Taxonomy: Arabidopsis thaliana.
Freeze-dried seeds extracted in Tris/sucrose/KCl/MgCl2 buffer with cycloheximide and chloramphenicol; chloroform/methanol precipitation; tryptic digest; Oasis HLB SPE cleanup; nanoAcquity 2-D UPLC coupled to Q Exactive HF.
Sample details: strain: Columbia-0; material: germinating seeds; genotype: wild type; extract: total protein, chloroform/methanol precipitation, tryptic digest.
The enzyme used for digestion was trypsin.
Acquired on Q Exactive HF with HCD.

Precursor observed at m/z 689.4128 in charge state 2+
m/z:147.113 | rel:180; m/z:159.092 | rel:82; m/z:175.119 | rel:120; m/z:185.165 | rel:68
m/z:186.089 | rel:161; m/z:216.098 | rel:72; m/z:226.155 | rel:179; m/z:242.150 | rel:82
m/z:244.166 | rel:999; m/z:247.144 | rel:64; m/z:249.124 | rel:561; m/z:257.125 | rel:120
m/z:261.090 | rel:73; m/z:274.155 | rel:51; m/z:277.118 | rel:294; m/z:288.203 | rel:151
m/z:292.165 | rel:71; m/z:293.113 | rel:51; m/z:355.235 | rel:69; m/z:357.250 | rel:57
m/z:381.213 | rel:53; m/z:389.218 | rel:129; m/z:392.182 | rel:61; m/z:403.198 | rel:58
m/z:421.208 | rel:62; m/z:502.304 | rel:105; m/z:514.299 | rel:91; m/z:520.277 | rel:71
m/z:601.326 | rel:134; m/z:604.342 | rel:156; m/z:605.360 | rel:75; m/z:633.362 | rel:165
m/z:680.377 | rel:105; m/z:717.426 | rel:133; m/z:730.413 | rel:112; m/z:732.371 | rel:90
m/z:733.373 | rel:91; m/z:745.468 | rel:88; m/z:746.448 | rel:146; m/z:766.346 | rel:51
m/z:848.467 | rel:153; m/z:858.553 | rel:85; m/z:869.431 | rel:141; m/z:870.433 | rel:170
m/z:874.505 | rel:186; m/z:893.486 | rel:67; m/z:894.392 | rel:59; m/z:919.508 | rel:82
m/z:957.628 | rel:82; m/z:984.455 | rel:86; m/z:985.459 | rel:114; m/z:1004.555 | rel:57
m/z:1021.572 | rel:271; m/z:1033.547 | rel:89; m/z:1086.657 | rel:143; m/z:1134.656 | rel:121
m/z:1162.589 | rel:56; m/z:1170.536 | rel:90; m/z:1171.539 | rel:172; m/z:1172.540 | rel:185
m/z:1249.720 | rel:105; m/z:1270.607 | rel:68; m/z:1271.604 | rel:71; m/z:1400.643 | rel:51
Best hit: KYEVILQFIPK (confident)
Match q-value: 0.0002
Labelled peaks: y1 at 147.11 | y2 at 244.17 | y3 at 357.25 | y6 at 745.47 | y7 at 858.55 | y9 at 1086.66 | y10 at 1249.72 | b2 at 292.17 | b3 at 421.21 | b4 at 520.28 | b5 at 633.36 | b6 at 746.45 | b7 at 874.51 | b8 at 1021.57 | b9 at 1134.66 | y2-H2O at 226.16 | b2-H2O at 274.16 | b3-H2O at 403.20 | b8-NH3 at 1004.56 | internal ILQ at 355.24 | internal LQF at 389.22 | internal YEV at 392.18 | internal ILQF at 502.30
Probable co-eluting peptide: FEAGQMEVWDHMSPELR/3 at m/z 687.98, with y1 at 175.12 | b2 at 277.12 | y2 at 288.20 | y4 at 514.30 | y6 at 732.37 | y7 at 869.43 | y8 at 984.46 | y9 at 1170.54